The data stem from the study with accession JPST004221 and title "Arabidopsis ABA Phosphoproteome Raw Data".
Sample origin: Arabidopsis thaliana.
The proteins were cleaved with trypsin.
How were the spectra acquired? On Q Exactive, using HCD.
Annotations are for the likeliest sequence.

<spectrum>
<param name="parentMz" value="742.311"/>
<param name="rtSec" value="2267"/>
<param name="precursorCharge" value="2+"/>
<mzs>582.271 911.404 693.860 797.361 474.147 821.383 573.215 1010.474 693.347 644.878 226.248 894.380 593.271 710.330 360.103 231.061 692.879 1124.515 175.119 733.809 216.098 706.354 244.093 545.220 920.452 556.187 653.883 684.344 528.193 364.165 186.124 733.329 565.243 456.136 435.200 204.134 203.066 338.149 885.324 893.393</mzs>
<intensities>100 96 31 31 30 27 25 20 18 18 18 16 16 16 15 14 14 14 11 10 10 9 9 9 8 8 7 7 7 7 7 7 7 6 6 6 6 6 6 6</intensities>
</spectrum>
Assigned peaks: y1 = 175.119, y2 = 338.149, y4 = 582.271, y5 = 710.330, y6 = 797.361, y7 = 911.404, y8 = 1010.474, y9 = 1124.515, b2 = 231.061, b3 = 360.103, b4 = 474.147, b5 = 573.215, y4-NH3 = 565.243, y7-H2O = 893.393, y7-NH3 = 894.380, b4-H2O = 456.136, b5-NH3 = 556.187, b8-NH3 = 885.324, a2 = 203.066, a5 = 545.220, SQ internal = 216.098, EN internal = 244.093
Leading candidate: DDENVNSQPFM[Dioxidation]R - high, 90%
Formula: C59H90N18O25S
Calculated mass: 1482.6045 Da
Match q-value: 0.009